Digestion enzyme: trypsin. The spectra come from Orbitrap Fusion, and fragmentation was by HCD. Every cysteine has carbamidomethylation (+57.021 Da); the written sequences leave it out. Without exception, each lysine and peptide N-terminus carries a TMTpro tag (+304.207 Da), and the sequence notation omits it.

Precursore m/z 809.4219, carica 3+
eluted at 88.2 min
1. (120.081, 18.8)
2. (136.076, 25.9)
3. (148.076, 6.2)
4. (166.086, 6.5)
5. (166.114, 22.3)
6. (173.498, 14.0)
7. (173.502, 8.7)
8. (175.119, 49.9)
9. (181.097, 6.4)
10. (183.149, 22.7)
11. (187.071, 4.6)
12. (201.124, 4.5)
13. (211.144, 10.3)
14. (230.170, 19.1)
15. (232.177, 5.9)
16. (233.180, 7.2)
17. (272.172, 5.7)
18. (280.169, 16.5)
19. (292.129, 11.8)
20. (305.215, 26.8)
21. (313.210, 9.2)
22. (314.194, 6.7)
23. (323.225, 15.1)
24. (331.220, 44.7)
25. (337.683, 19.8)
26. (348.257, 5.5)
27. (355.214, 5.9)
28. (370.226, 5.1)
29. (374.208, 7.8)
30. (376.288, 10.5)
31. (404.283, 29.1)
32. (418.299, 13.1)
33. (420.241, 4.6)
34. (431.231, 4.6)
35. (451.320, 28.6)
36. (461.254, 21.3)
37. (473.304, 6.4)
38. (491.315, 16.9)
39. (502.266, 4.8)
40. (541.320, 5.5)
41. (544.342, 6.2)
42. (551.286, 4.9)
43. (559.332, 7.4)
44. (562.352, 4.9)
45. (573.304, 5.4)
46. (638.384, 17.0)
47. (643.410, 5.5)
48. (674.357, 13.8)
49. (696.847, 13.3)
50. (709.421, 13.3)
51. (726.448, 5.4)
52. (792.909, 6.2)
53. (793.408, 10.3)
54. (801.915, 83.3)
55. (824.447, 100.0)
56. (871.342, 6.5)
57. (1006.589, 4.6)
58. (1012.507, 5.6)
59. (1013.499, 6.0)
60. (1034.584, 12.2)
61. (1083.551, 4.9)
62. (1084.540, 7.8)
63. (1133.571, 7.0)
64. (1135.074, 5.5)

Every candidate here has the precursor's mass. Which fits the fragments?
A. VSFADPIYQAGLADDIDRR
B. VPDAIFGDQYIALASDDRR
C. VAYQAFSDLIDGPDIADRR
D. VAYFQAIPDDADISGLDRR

The answer is A, VSFADPIYQAGLADDIDRR.

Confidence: near certain
Annotation: y1 = 175.119, y2 = 331.220, y2++ = 166.114, y4 = 559.332, y4++ = 280.169, y5 = 674.357, y5++ = 337.683, y10++ = 551.286, y12++ = 696.847, y14++ = 801.915, b1 = 404.283, b2 = 491.315, b3 = 638.384, b4 = 709.421, b5 = 824.447, b7 = 1034.584, y2-H2O = 313.210, y2-NH3 = 314.194, y4-H2O = 541.320, y9-NH3 = 1013.499, y10-H2O = 1083.551, y10-NH3 = 1084.540, y14-H2O++ = 792.909, y14-NH3++ = 793.408, b2-H2O = 473.304, a1 = 376.288, a7 = 1006.589, internal-PI-CO = 183.149, internal-AD = 187.071, internal-PI = 211.144, internal-YQ = 292.129, internal-PIY = 374.208, internal-PIYQ = 502.266, internal-PIYQA = 573.304, F immonium = 120.081, Y immonium = 136.076, cleaved tag = 305.215